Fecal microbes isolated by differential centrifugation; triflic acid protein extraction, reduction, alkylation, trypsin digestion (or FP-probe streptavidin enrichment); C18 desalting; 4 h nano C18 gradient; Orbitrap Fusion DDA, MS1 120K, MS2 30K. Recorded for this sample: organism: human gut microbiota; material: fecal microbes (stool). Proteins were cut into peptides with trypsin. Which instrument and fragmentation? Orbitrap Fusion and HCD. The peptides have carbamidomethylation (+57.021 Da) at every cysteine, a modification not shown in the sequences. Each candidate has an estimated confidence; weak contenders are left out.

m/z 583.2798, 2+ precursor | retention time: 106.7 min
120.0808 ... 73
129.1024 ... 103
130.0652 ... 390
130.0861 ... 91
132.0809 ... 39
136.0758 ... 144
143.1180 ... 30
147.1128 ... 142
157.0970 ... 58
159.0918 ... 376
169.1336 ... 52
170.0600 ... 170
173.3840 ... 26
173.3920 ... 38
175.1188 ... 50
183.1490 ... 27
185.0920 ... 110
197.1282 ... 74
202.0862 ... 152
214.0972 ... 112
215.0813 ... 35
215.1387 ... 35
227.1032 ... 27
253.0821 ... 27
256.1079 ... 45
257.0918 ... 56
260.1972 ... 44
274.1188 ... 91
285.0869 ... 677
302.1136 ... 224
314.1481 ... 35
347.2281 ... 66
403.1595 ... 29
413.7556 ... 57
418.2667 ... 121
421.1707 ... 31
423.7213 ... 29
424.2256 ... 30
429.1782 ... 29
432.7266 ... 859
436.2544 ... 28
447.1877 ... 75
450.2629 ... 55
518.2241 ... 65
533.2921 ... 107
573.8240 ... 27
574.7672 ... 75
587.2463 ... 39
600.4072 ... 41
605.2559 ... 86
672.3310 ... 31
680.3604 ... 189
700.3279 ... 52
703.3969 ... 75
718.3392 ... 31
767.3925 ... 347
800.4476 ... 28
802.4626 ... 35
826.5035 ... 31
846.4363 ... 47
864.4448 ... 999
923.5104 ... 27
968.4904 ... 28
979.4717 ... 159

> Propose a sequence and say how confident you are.
WDPSFDASIK
Assignment confidence: 0.99

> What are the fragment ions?
120.0808 is imm. F | 129.1024 is y1-H2O | 130.0861 is y1-NH3 | 147.1128 is y1 | 157.0970 is PS-CO internal | 159.0918 is imm. W | 185.0920 is PS internal | 260.1972 is y2 | 274.1188 is a2 | 302.1136 is b2 | 347.2281 is y3 | 418.2667 is y4 | 421.1707 is SFDA internal | 423.7213 is y8-H2O²⁺ | 424.2256 is y8-H2O²⁺+i | 432.7266 is y8²⁺ | 447.1877 is DPSF internal | 518.2241 is PSFDA internal | 533.2921 is y5 | 574.7672 is p-NH3²⁺ | 605.2559 is PSFDAS internal | 680.3604 is y6 | 767.3925 is y7 | 846.4363 is y8-H2O | 864.4448 is y8 | 979.4717 is y9